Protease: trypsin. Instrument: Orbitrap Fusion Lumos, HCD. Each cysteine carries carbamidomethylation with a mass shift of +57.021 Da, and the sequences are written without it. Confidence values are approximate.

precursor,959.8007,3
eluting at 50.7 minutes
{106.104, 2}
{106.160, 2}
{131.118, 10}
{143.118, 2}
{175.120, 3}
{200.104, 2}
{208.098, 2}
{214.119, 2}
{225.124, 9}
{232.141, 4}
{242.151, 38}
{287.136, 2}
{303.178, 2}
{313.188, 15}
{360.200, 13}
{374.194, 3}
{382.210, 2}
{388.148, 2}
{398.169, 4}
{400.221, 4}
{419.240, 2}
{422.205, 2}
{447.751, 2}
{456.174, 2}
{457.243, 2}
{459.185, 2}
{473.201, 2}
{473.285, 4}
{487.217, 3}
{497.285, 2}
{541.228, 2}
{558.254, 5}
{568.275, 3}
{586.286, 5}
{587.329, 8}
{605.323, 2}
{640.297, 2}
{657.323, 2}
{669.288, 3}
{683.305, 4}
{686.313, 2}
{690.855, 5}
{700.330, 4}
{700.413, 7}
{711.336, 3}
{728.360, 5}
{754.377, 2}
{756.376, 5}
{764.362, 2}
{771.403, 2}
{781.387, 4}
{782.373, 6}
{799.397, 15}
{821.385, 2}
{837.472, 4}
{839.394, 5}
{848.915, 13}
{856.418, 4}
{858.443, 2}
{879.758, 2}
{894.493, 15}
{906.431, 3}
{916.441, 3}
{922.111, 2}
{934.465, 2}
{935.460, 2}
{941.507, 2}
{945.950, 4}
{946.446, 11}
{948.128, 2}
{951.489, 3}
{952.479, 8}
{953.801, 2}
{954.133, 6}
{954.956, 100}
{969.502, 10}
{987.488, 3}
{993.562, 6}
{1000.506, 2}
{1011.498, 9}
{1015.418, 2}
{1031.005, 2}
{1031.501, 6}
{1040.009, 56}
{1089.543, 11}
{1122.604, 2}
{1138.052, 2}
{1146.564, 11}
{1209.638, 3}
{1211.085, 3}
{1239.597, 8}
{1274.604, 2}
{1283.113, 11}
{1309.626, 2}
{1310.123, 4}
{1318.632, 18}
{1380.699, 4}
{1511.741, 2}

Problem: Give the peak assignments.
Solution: 175.120 (y1), 232.141 (y2), 303.178 (y3), 360.200 (y4), 473.285 (y5), 587.329 (y6), 700.413 (y7), 837.472 (y8), 419.240 (y8^2+), 894.493 (y9), 447.751 (y9^2+), 993.562 (y10), 497.285 (y10^2+), 1122.604 (y11), 1209.638 (y12), 605.323 (y12^2+), 1380.699 (y14), 690.855 (y14^2+), 1511.741 (y15), 756.376 (y15^2+), 848.915 (y17^2+), 906.431 (y18^2+), 954.956 (y19^2+), 1011.498 (y20^2+), 1040.009 (y21^2+), 1089.543 (y22^2+), 1146.564 (y23^2+), 1211.085 (y24^2+), 1239.597 (y25^2+), 1283.113 (y26^2+), 1318.632 (y27^2+), 922.111 (y28^3+), 242.151 (b2), 313.188 (b3), 400.221 (b4), 457.243 (b5), 586.286 (b6), 700.330 (b7), 799.397 (b8), 856.418 (b9), 969.502 (b10), 945.950 (y19-18^2+), 946.446 (y19-17^2+), 1031.005 (y21-18^2+), 1031.501 (y21-17^2+), 1138.052 (y23-17^2+), 1274.604 (y26-17^2+), 1309.626 (y27-18^2+), 1310.123 (y27-17^2+), 225.124 (b2-17), 382.210 (b4-18), 568.275 (b6-18), 683.305 (b7-17), 781.387 (b8-18), 782.373 (b8-17), 839.394 (b9-17), 951.489 (b10-18), 952.479 (b10-17), 771.403 (a8), 941.507 (a10), 953.801 (p-18^3+), 954.133 (p-17^3+), 200.104 (int(QA)), 214.119 (int(NV)), 287.136 (int(QAS)), 388.148 (int(SGEN)), 398.169 (int(PDGQ))

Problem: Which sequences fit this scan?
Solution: LQASGENVGLPDGQMGNSEVGHLNIGAGR
Confidence in the match: 0.99